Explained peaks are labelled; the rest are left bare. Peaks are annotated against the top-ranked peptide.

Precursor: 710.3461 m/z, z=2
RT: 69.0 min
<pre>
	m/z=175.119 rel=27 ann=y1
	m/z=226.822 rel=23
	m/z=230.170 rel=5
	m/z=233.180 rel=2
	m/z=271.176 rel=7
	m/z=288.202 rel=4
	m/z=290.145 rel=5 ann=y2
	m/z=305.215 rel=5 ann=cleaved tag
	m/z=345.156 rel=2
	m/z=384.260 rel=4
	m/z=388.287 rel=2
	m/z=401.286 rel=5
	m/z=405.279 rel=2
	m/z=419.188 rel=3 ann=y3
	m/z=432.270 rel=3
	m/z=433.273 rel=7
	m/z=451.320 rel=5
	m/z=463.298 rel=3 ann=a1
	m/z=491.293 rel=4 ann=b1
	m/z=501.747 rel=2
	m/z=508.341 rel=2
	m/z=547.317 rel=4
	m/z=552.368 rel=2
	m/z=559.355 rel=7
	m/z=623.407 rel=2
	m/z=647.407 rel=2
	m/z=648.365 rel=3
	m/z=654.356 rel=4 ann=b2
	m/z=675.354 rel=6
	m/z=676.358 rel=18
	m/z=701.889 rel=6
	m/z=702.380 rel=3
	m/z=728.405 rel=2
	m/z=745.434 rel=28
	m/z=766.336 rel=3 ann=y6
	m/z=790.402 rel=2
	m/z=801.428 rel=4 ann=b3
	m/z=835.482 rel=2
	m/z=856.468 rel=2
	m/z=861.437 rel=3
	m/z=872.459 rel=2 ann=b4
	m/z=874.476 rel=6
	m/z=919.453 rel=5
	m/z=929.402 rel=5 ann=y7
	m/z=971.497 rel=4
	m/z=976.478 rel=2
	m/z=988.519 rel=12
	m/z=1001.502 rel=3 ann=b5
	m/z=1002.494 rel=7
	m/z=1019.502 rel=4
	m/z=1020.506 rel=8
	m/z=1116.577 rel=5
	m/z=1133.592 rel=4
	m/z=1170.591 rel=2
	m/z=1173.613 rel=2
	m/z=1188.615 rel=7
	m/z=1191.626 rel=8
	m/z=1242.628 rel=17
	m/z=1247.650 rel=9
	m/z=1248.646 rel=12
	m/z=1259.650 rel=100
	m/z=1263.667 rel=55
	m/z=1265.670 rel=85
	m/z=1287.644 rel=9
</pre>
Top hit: [TMTpro]-WYFAEEDR
Posterior probability: 90%
Alternatives: none found
Precursor mass error: -1.0 ppm | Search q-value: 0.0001 | Organism: Bdellovibrio bacteriovorus | Measured neutral mass: 1418.678 Da | Residues the ladder does not order: none
Another precursor seems to contribute: [TMTpro]-QNEWGTLLR [z=2] - y2 288.202, y3 401.286, b2 547.317, y5 559.355, b3 676.358, y6 745.434, y7 874.476, b5 919.453, y8 988.519, b6 1020.506, b7 1133.592

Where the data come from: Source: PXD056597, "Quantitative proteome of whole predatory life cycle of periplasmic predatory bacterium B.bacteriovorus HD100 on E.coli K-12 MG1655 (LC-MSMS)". The biological source of the sample is Bdellovibrio bacteriovorus HD100. Conditions of this sample: strain: HD100 and K-12 MG1655; material: cell pellet; genotype: wild type; medium: Ca/HEPES buffer. Protein digestion was performed with trypsin. The measurements were made on Orbitrap Fusion Lumos.